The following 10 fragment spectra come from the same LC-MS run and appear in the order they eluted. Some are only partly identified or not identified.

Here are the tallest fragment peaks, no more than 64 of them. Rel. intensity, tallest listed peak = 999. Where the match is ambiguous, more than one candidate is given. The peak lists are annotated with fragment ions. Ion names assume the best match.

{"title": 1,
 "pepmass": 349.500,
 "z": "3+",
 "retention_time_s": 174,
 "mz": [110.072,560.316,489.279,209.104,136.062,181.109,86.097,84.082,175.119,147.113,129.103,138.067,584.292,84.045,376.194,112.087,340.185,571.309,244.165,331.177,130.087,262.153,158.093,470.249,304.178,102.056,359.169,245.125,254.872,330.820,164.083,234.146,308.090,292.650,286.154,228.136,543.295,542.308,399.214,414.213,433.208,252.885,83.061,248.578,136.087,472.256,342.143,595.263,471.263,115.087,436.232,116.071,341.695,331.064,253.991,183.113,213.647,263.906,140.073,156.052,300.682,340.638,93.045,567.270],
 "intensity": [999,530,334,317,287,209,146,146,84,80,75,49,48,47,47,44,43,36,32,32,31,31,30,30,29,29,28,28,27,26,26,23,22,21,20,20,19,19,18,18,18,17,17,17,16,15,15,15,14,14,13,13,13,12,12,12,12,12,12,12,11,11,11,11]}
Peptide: unidentified

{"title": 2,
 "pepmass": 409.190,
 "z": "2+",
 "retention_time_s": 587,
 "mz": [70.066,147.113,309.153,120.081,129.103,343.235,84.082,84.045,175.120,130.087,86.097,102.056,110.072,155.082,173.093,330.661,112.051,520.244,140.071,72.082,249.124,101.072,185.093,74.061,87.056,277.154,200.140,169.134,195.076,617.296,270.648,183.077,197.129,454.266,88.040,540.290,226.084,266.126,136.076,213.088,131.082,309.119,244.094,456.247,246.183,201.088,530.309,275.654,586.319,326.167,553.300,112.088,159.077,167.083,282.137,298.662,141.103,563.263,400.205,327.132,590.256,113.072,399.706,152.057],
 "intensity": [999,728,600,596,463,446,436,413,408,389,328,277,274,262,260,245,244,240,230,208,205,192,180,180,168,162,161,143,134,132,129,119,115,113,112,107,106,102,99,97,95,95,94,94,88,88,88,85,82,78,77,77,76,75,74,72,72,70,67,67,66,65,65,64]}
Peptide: no peptide assigned

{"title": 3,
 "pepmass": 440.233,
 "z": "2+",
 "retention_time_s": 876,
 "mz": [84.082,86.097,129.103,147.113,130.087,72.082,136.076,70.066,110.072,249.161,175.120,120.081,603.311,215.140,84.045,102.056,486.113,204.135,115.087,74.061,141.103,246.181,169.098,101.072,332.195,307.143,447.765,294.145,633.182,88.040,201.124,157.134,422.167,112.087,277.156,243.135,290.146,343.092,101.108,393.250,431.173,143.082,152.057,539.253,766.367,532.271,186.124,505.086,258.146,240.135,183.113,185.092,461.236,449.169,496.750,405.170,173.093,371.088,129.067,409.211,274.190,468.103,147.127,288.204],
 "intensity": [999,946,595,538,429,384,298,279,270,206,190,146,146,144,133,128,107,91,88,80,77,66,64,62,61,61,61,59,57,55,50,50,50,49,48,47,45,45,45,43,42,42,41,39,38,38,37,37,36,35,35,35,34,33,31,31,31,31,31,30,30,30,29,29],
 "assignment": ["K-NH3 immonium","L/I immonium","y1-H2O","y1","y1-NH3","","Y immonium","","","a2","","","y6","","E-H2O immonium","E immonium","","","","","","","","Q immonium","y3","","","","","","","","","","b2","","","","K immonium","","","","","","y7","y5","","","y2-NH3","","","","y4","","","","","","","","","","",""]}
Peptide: LYAAEGQK, probability 90%
Chemical formula: C39H62N10O13
Protein: Cullin-4B (CUL4B, Q13620)

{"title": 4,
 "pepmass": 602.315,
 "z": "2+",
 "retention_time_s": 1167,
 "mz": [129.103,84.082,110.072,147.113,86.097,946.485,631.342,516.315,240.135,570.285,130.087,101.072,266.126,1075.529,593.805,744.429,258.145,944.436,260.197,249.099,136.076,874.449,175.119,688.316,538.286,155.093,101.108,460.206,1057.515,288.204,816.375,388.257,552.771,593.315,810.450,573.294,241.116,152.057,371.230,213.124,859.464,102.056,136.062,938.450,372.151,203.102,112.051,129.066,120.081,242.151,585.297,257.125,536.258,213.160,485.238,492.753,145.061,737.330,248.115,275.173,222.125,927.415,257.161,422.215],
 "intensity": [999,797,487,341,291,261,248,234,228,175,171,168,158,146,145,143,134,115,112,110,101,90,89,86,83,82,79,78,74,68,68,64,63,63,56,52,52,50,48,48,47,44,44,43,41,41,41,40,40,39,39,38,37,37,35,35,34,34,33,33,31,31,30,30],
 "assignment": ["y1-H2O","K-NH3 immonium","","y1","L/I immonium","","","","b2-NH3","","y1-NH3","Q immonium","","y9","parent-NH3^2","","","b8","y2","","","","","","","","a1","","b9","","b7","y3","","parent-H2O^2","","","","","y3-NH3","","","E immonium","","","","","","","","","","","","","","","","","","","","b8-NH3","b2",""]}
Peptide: KQEEETAQLK, probability 80%

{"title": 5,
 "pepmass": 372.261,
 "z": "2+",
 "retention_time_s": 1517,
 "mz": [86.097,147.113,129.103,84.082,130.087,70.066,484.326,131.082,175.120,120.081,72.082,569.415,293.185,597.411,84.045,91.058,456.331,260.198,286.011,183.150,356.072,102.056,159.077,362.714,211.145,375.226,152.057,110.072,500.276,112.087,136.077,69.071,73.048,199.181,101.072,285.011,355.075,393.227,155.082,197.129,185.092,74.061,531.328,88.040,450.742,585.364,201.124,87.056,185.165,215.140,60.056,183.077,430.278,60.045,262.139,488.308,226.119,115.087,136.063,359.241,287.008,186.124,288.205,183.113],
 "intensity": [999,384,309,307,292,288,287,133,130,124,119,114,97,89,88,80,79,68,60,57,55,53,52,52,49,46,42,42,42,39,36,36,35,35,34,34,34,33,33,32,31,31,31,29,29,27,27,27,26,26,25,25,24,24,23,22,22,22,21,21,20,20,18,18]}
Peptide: unknown

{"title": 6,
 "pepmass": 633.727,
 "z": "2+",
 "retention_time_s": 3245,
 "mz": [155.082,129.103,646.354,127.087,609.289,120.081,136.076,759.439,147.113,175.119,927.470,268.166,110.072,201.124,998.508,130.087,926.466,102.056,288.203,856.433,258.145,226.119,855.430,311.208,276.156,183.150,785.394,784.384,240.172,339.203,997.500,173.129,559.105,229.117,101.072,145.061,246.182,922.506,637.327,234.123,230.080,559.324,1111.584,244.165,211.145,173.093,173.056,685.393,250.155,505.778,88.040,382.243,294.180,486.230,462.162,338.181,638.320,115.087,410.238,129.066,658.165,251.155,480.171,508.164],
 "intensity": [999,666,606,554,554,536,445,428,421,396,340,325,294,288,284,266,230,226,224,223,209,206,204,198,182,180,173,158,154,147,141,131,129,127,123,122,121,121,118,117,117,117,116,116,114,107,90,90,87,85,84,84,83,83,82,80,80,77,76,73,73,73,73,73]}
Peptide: not identified

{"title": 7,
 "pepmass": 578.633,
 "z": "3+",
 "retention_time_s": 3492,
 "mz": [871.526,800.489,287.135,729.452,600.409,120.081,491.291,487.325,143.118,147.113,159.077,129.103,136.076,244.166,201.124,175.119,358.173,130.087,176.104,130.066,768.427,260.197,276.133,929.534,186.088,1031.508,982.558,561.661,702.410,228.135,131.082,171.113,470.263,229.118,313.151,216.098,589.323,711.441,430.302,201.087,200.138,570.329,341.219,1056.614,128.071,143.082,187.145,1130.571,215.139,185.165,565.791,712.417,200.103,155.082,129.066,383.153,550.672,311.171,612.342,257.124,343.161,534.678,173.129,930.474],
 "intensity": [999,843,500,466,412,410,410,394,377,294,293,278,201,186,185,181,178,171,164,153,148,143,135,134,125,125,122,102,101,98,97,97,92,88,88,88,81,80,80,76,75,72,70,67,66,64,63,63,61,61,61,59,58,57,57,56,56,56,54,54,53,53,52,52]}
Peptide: unassigned

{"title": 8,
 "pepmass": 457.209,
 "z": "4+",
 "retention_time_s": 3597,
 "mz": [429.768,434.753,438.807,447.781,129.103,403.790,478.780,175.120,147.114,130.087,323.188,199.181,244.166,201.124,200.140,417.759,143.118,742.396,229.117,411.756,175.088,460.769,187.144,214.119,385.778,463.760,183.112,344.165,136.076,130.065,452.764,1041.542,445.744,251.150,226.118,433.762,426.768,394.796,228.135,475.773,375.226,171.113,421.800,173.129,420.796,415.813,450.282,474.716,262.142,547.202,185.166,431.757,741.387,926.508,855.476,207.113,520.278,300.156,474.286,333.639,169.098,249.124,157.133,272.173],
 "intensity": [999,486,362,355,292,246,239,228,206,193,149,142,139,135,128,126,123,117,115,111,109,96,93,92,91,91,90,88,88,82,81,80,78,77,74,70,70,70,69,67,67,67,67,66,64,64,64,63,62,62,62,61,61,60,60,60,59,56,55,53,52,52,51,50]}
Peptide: unidentified

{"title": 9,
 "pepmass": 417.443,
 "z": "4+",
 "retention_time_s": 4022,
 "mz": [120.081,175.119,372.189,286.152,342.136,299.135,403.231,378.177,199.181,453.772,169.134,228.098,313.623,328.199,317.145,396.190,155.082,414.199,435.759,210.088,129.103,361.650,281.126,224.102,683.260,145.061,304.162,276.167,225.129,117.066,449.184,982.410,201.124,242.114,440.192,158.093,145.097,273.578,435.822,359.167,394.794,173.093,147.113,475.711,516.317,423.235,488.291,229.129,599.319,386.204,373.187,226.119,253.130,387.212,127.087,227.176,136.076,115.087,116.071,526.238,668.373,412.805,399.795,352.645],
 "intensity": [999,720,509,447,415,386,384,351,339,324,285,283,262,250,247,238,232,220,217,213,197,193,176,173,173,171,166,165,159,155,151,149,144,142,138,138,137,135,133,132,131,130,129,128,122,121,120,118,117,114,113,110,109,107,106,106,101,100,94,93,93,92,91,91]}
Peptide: unknown

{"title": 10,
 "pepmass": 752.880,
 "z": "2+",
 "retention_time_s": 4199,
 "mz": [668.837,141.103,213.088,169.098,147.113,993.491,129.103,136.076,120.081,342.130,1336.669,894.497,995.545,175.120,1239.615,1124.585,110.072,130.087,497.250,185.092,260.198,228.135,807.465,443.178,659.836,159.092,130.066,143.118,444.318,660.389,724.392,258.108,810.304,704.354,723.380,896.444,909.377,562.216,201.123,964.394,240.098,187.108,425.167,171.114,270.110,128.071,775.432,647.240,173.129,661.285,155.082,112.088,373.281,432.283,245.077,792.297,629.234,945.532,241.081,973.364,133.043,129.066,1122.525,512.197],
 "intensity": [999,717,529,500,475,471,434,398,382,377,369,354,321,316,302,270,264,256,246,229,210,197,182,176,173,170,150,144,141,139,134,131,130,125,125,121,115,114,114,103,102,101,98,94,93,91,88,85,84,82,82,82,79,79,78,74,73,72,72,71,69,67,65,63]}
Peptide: no reliable match
Some peaks fit a peptide that may have been co-isolated: DGSC(+57.02)GVAYVVQEPGDYEVSVK/3 at m/z 753.35, with 147.113: y1; 432.283: y4; 724.392: y6; 810.304: b8; 909.377: b9; 993.491: y9; 1122.525: y10

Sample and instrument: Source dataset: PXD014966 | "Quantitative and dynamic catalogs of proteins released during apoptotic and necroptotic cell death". This sample is of Homo sapiens origin. Digestion enzyme: trypsin. Fragmented using HCD.